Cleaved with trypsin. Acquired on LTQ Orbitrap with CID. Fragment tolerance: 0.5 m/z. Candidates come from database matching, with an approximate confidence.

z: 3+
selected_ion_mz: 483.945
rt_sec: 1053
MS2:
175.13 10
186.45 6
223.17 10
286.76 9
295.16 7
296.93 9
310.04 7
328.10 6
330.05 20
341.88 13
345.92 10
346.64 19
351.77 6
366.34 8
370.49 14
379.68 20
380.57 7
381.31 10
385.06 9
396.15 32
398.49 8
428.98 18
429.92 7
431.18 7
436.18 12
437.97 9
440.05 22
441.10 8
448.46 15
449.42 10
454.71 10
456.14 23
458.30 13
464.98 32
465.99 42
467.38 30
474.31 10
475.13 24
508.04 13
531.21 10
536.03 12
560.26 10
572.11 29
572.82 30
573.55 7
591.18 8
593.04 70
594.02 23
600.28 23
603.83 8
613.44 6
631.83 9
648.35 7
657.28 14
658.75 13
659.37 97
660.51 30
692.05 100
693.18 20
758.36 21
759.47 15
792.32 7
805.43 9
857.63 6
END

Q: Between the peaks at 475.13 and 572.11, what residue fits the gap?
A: A residue mass of 97.05, that of proline (P), matches the observed gap of 96.98.

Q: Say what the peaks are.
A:
y4: 475.13
y5 +P: 572.11
y6 +S: 659.37
y6++: 330.05
y7 +V: 758.36
y7++: 379.68
y11++: 600.28
b4: 464.98
b5 +Q: 593.04
b5++: 296.93
b6 +V: 692.05
b6++: 346.64
b7++ +V: 396.15
b8++ +S: 440.05
y5++ or y8+++: 286.76
b5 isotope: 594.02
y6 isotope: 660.51
b6 isotope: 693.18

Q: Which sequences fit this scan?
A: HIDVQVVSPTRAK (0.99)

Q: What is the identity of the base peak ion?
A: mz=692.05; ion=b6; description=the first 6 residues (HIDVQV), charge 1+

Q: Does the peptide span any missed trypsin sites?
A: 1 missed: after R11.

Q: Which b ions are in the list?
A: b4, b5, b6, b7 and b8.

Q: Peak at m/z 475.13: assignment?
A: The ion observed at m/z 475.13 is y4. It represents the last 4 residues (TRAK), charge 1+.